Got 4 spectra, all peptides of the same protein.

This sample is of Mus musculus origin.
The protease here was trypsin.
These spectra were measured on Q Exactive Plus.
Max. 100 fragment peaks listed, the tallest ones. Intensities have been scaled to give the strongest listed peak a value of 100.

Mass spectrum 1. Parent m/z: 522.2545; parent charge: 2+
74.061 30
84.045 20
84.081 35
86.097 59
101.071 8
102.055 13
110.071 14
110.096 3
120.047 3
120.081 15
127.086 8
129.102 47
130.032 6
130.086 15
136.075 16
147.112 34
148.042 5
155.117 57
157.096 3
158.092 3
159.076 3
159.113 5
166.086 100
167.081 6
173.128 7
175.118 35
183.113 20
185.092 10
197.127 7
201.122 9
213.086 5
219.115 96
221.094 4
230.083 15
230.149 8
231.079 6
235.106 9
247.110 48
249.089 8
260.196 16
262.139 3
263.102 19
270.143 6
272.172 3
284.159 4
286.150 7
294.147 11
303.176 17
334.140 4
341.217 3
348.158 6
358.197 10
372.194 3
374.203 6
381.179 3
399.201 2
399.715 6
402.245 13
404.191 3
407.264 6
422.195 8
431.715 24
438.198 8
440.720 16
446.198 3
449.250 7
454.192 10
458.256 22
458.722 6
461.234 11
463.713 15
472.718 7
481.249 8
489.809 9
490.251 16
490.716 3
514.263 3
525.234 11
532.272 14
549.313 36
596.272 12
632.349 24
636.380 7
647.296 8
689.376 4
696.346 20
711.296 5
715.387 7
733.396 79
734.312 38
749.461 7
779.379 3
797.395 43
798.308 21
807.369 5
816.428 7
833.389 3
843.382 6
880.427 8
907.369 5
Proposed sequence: VM[Oxidation]TM[Oxidation]FVQR
How sure: almost certain
Identified fragments:
74.061: T immonium
84.045: Q-NH3 immonium
101.071: Q immonium
120.081: F immonium
158.092: y1-NH3
175.118: y1
183.113: b2-CH4SO
219.115: a2
247.110: b2
284.159: b3-CH4SO
286.150: y2-NH3
303.176: y2
348.158: b3
399.201: y6^2
402.245: y3
440.720: y7-CH4SO^2
463.713: y7-H2O^2
472.718: y7^2
490.251: prec-CH4SO^2
549.313: y4
632.349: y5-CH4SO
696.346: y5
733.396: y6-CH4SO
779.379: y6-H2O
797.395: y6
880.427: y7-CH4SO

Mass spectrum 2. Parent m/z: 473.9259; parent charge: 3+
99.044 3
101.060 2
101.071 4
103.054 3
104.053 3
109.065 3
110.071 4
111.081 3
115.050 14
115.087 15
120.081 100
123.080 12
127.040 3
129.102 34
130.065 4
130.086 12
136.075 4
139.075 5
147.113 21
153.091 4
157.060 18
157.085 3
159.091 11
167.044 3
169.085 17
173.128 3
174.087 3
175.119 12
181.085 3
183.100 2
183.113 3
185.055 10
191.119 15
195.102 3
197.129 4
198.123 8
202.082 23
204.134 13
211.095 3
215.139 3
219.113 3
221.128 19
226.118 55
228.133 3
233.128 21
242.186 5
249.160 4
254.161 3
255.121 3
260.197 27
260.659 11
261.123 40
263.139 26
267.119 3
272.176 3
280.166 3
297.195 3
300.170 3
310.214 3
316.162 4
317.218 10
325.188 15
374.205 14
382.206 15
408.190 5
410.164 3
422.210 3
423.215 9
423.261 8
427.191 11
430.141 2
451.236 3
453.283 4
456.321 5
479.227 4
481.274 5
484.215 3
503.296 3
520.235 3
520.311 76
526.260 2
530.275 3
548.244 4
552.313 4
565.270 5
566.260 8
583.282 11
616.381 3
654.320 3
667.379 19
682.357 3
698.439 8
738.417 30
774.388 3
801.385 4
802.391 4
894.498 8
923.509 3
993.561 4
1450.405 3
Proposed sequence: SNPQVGVAFPYIK
How sure: almost certain
Identified fragments:
101.071: Q immonium
120.081: F immonium
129.102: y1-H2O
130.086: y1-NH3
136.075: Y immonium
147.113: y1
174.087: a2
185.055: b2-NH3
191.119: internal-AF-CO
198.123: internal-PQ-CO
202.082: b2
219.113: internal-AF
226.118: internal-PQ
228.133: internal-QV
233.128: internal-PY-CO
242.186: y2-H2O
260.197: y2
260.659: y4^2
261.123: internal-PY
316.162: internal-AFP
325.188: internal-PQV
374.205: internal-PYI
382.206: internal-PQVG
408.190: internal-FPY
410.164: b4-NH3
423.261: y3
427.191: b4
479.227: internal-AFPY
481.274: internal-PQVGV
520.311: y4
526.260: b5
552.313: internal-PQVGVA
565.270: b6-H2O
566.260: b6-NH3
583.282: b6
667.379: y5
682.357: b7
738.417: y6
894.498: y8
993.561: y9

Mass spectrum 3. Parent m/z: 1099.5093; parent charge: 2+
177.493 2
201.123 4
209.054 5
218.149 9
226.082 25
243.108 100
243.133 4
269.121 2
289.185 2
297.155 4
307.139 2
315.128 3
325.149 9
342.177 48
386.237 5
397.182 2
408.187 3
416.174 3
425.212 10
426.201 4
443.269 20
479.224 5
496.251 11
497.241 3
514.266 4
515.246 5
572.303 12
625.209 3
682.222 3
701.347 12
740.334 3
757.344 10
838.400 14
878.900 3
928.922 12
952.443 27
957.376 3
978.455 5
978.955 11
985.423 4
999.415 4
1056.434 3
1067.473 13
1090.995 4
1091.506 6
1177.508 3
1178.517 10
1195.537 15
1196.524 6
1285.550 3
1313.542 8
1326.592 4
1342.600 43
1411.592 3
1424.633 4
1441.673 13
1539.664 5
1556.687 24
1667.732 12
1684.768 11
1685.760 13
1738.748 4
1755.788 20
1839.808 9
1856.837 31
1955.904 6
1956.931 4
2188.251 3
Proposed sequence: NQVTAQDVFQDNHEEGPAAK
How sure: almost certain
Identified fragments:
201.123: y2-NH3
218.149: y2
226.082: b2-NH3
243.108: b2
289.185: y3
297.155: internal-GPAA
315.128: internal-AQD
325.149: b3-NH3
342.177: b3
386.237: y4
416.174: internal-TAQD
425.212: b4-H2O
426.201: b4-NH3
496.251: b5-H2O
497.241: b5-NH3
514.266: b5
572.303: y6
701.347: y7
757.344: b7
838.400: y8
928.922: y17^2
952.443: y9
978.455: y18^2
1067.473: y10
1090.995: prec-NH3^2
1091.506: prec-NH3^2 13C
1177.508: y11-H2O
1178.517: y11-NH3
1195.537: y11
1342.600: y12
1424.633: y13-NH3
1441.673: y13
1539.664: y14-NH3
1556.687: y14
1667.732: y15-NH3
1684.768: y15
1685.760: y15 13C
1738.748: b15-NH3
1839.808: y17-NH3
1856.837: y17
1955.904: y18

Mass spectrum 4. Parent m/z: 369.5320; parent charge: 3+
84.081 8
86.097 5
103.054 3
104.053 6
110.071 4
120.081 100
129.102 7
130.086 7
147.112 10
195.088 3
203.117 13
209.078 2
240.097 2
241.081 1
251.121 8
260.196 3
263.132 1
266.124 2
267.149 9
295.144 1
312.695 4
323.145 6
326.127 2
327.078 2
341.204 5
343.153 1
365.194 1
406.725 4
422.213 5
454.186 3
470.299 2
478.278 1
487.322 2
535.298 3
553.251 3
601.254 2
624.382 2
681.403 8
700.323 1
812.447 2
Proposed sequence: FFMGHQVLK
How sure: almost certain
Identified fragments:
84.081: K-NH3 immonium
86.097: L/I immonium
104.053: M immonium
110.071: H immonium
120.081: F immonium
129.102: y1-H2O
130.086: y1-NH3
147.112: y1
195.088: internal-GH
260.196: y2
266.124: internal-HQ
267.149: a2
295.144: b2
312.695: y5^2
323.145: internal-GHQ
326.127: internal-MGH
341.204: y6^2
365.194: internal-HQV
406.725: y7^2
422.213: internal-GHQV
454.186: internal-MGHQ
470.299: y4-NH3
478.278: internal-HQVL
487.322: y4
624.382: y5
681.403: y6
812.447: y7

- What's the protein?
  X-ray repair cross-complementing protein 5 (Xrcc5, P27641).

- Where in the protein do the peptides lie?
  VMTMFVQR (37-44), FFMGHQVLK (355-363), SNPQVGVAFPYIK (401-413), NQVTAQDVFQDNHEEGPAAK (547-566).

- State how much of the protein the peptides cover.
  Sequence coverage: 50/732 residues, 7%.